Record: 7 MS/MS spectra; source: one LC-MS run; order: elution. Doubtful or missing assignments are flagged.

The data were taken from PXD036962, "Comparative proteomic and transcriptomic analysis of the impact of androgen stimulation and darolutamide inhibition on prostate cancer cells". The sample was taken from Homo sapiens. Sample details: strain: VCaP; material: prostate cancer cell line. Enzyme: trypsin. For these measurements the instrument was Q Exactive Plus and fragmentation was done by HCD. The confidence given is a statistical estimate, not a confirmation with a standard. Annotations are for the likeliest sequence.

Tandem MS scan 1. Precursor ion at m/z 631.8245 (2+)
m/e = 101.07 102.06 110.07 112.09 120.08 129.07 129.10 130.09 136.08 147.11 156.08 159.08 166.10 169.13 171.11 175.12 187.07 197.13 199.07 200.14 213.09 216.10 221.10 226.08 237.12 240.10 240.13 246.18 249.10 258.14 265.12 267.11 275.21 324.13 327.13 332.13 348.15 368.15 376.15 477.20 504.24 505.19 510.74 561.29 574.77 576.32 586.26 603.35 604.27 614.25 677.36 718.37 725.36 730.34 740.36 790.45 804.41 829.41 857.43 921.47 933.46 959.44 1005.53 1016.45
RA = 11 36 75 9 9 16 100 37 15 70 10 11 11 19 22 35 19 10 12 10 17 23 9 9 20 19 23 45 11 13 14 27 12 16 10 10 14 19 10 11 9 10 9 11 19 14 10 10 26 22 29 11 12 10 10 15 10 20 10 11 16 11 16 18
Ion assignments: {"147.11": "y1 +K", "246.18": "y2 +V", "561.29": "y5 +AED", "804.41": "y7 +KD", "510.74": "y9++ +SE", "574.77": "y11++ +GA", "171.11": "b2 +LG", "1016.45": "b10", "129.10": "y1-H2O", "130.09": "y1-NH3", "216.10": "GAS internal", "102.06": "immonium E"}
Candidates:
#1 LGASEKDAEDVK picked at isotope +1 - very high
Mods: none
Explained intensity: 33%
Precursor neutral mass: 1261.634 Da (M+1 peak)

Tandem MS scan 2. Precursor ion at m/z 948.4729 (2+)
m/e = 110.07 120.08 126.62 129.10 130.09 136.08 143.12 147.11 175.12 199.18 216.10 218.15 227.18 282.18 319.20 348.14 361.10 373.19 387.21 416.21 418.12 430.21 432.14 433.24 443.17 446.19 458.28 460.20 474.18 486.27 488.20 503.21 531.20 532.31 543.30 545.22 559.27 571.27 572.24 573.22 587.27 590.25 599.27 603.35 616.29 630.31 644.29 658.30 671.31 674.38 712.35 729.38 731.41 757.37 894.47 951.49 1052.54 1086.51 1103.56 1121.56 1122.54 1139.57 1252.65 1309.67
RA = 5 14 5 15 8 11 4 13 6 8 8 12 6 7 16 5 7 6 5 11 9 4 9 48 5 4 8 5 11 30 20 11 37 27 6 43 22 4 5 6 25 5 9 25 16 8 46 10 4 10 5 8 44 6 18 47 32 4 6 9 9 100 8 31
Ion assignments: no ion series assigned
Candidates: unidentified
Precursor neutral mass: 1894.931 Da

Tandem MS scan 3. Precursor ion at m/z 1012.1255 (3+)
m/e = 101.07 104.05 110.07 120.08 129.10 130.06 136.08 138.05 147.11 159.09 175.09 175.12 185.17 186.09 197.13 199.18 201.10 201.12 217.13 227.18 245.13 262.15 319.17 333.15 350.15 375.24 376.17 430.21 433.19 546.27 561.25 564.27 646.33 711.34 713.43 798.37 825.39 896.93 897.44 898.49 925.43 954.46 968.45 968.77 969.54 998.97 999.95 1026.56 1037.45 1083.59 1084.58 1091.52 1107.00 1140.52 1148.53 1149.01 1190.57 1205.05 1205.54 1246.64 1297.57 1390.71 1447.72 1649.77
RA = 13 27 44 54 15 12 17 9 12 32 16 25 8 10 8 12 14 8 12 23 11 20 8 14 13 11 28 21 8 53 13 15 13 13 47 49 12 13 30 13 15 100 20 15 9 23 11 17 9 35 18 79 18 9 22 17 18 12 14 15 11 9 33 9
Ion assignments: {"175.12": "y1 +R", "262.15": "y2 +S", "319.17": "y3 +G", "564.27": "y6 +SAS", "711.34": "y7 +F", "798.37": "y8 +S", "897.44": "y9 +V", "954.46": "y10 +G", "1091.52": "y11 +H", "546.27": "y11++", "1190.57": "y12 +V", "896.93": "y19++", "925.43": "y20++ +G", "998.97": "y21++ +F", "1107.00": "y23++ +SE", "376.17": "b3 +MPF", "433.19": "b4 +G", "561.25": "b5 +Q", "1037.45": "b9", "245.13": "y2-NH3", "201.10": "a2", "186.09": "GQ internal", "333.15": "FGQ internal", "430.21": "PFGQ internal", "101.07": "immonium Q", "104.05": "immonium M", "110.07": "immonium H", "120.08": "immonium F", "159.09": "immonium W"}
Candidates:
#1 MPFGQLM[+15.9949]SEFGGSGTGGWVHGVSFSASGSR picked at isotope +1 - very high
Mods: oxidation on M7
Explained intensity: 59%
Precursor neutral mass: 3033.355 Da (M+1 peak)

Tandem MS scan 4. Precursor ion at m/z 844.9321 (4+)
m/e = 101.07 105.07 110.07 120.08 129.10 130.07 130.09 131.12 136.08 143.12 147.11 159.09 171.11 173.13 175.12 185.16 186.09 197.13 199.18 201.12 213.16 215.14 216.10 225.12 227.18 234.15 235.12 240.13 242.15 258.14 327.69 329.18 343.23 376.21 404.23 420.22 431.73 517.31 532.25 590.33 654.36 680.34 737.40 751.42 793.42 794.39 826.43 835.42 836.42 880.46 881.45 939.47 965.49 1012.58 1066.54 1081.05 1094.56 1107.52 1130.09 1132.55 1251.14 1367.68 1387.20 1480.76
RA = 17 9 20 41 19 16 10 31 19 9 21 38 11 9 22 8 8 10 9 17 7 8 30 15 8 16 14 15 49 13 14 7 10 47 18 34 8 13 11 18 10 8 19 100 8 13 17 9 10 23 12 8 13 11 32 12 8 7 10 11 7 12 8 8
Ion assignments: {"175.12": "y1 +R", "404.23": "y3 +TQ", "517.31": "y4 +I", "654.36": "y5 +H", "327.69": "y5++", "751.42": "y6 +P", "376.21": "y6++", "880.46": "y7 +E", "1066.54": "y8 +W", "1081.05": "y18++", "1251.14": "y21++ +QLV", "1387.20": "y24++ +SGQ", "242.15": "b2 +LQ", "329.18": "b3 +S", "431.73": "y7-H2O++", "225.12": "b2-NH3", "173.13": "LS-CO internal", "185.16": "LV-CO internal", "186.09": "GQ internal", "197.13": "TL-H2O internal", "201.12": "LS internal", "213.16": "LV internal", "215.14": "TL internal", "216.10": "QS internal", "235.12": "PH internal", "101.07": "immonium Q", "110.07": "immonium H", "159.09": "immonium W"}
Candidates:
#1 LQSQM[+15.9949]SGQQLVEQ[+0.9840]SHVVLSTLWEPHITQR - low
#2 LQSQM[+15.9949]SGQQ[+0.9840]LVEQSHVVLSTLWEPHITQR - very low
#3 LQSQM[+15.9949]SGQQLVEQSHVVLSTLWEPHITQR picked at isotope +1 - very low
#4 LQSQM[+15.9949]SGQ[+0.9840]QLVEQSHVVLSTLWEPHITQR - very low
Precursor neutral mass: 3375.699 Da

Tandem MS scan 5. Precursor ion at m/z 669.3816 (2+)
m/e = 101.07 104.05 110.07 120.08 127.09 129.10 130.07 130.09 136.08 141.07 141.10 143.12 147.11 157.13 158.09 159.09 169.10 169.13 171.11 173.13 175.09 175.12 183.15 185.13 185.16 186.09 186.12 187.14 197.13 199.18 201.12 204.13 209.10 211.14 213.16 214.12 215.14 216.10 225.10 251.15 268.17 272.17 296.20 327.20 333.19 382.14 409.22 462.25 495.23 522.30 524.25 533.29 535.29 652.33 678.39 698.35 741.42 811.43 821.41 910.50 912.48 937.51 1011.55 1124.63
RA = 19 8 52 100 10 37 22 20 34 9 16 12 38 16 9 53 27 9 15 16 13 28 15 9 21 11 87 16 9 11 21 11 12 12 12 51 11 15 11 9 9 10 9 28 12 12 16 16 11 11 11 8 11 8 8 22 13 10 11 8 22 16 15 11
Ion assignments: {"147.11": "y1 +K", "204.13": "y2 +G", "535.29": "y4 +W[+31.9898]L", "698.35": "y5 +Y", "811.43": "y6 +I", "912.48": "y7 +T", "1011.55": "y8 +V", "1124.63": "y9 +L", "214.12": "b2 +NV", "327.20": "b3 +L", "129.10": "y1-H2O", "130.09": "y1-NH3", "186.12": "a2", "495.23": "IYW[+31.9898] internal", "136.08": "immonium Y", "159.09": "immonium W"}
Candidates:
#1 NVLVTIYW[+31.9898]LGK - high
Mods: dioxidation on W8
Error: +7.1 ppm
Explained intensity: 38%
Precursor neutral mass: 1336.749 Da

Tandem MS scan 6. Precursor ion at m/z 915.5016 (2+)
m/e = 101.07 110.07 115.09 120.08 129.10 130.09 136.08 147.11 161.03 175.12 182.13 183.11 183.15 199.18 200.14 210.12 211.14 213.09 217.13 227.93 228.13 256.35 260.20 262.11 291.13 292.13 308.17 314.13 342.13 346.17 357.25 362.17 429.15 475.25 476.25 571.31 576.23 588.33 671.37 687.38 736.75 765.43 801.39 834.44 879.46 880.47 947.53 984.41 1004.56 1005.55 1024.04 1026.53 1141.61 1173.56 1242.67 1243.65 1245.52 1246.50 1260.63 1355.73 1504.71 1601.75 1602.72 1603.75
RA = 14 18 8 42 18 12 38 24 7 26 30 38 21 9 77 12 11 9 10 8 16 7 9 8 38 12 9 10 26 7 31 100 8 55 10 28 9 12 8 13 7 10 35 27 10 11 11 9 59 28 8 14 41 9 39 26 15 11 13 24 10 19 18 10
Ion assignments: {"175.12": "y1 +R", "687.38": "y7", "834.44": "y8 +F", "947.53": "y9 +I", "1004.56": "y10 +G", "1141.61": "y11 +H", "571.31": "y11++", "1242.67": "y12 +T", "1355.73": "y13 +L", "291.13": "b2 +[+27.9949]-VY", "362.17": "b3 +A", "475.25": "b4 +I", "588.33": "b5 +L", "671.37": "b6-H2O", "292.13": "FSG internal", "308.17": "HGI internal", "110.07": "immonium H", "120.08": "immonium F", "136.08": "immonium Y"}
Candidates:
#1 [+27.9949]-VYAILTHGIFSGPAISR - high
Mods: formylation on the N-terminus
Error: +2.8 ppm
Explained intensity: 46%
Precursor neutral mass: 1828.989 Da

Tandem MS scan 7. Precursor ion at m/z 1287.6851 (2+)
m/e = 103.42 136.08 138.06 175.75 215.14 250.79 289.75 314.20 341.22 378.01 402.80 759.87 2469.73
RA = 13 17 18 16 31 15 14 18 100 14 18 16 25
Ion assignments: {"341.22": "y3 +PPK", "215.14": "b2 +TI", "314.20": "b3 +V", "136.08": "immonium Y"}
Candidates:
#1 TIVYDLDTSGGLMEQIQALLAPPK picked at isotope +1 - low
Precursor neutral mass: 2573.356 Da (M+1 peak)